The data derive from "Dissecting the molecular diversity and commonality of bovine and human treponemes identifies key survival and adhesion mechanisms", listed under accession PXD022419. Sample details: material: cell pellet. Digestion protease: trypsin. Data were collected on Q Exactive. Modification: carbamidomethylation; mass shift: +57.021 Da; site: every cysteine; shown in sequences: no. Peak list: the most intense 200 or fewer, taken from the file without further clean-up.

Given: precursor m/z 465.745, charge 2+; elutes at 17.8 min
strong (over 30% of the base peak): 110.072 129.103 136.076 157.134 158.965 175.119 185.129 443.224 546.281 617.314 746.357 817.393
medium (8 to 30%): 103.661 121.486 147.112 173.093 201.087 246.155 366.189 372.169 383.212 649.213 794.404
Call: LAEAYHAR
Probability: 0.99
Chemical formula: C41H63N13O12; Calculated mass: 929.4719 Da; Matched intensity: 71%; Backbone bonds with an ion: 7 of 7; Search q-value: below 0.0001; Precursor neutral mass: 929.475 Da; Residues the ladder does not order: none
Peak assignments: 110.072 [immonium H], 136.076 [immonium Y], 157.134 [a2], 173.093 [internal AE-CO], 175.119 [y1], 185.129 [b2], 201.087 [internal AE], 246.155 [y2], 366.189 [y3-NH3], 372.169 [internal AYH], 383.212 [y3], 546.281 [y4], 617.314 [y5], 746.357 [y6], 817.393 [y7]